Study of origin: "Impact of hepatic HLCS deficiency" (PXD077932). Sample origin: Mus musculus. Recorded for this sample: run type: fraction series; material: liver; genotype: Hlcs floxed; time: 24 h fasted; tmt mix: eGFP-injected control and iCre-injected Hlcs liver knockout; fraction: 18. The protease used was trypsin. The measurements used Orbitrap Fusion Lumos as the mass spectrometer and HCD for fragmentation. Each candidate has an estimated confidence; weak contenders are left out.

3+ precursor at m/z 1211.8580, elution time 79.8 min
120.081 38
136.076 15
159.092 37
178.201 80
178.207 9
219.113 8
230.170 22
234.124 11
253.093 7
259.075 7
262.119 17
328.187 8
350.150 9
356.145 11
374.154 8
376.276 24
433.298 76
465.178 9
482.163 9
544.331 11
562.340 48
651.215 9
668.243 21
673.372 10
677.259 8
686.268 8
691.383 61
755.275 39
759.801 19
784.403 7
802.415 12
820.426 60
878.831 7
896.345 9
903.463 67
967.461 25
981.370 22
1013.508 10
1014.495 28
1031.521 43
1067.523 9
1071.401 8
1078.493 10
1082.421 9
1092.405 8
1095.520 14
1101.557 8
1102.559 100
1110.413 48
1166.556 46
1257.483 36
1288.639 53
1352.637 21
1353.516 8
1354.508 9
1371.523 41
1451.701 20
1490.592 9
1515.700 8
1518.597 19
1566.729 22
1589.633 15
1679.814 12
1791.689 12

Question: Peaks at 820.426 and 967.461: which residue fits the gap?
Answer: The gap comes to 147.035. The residue that fits is methionine (M) with oxidation, residue mass 147.035.

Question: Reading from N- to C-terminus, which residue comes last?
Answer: Lysine, i.e. K.

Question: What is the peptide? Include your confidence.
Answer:
1) WNDHDSPEEFNFASDVLDYWAQM[Oxidation]EEEGK[TMT6plex]	0.99

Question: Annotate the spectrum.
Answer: [(120.081, "Imm-F"), (136.076, "Imm-Y"), (159.092, "Imm-W"), (219.113, "int. FA"), (230.170, "tag ion"), (234.124, "int. FN-CO"), (253.093, "int. DH"), (262.119, "int. FN"), (328.187, "int. DVL"), (350.150, "int. YW"), (356.145, "int. PEE"), (376.276, "y1"), (433.298, "y2"), (465.178, "int. DYW"), (482.163, "int. NDHD"), (544.331, "y3-H2O"), (562.340, "y3"), (651.215, "b5-NH3"), (668.243, "b5"), (673.372, "y4-H2O"), (677.259, "b11-H2O++"), (686.268, "b11++"), (691.383, "y4"), (755.275, "b6"), (759.801, "b12++"), (802.415, "y5-H2O"), (820.426, "y5"), (896.345, "b15++"), (903.463, "y6-CH4SO"), (967.461, "y6"), (981.370, "b8"), (1031.521, "y7-CH4SO"), (1078.493, "y7-NH3"), (1082.421, "a9"), (1092.405, "b9-H2O"), (1095.520, "y7"), (1102.559, "y8-CH4SO"), (1110.413, "b9"), (1166.556, "y8"), (1257.483, "b10"), (1288.639, "y9-CH4SO"), (1352.637, "y9"), (1353.516, "b11-H2O"), (1354.508, "b11-NH3"), (1371.523, "b11"), (1451.701, "y10-CH4SO"), (1490.592, "a12"), (1515.700, "y10"), (1518.597, "b12"), (1566.729, "y11-CH4SO"), (1589.633, "b13"), (1679.814, "y12-CH4SO"), (1791.689, "b15")]

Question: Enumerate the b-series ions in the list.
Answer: b5, b6, b8, b9, b10, b11, b12, b13 and b15.

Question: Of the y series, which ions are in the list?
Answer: y1, y2, y3, y4, y5, y6, y7, y8, y9 and y10.

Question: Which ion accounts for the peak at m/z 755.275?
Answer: That's b6 at m/z 755.275, in other words the first 6 residues (WNDHDS), charge 1+.

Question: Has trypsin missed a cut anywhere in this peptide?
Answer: None were missed.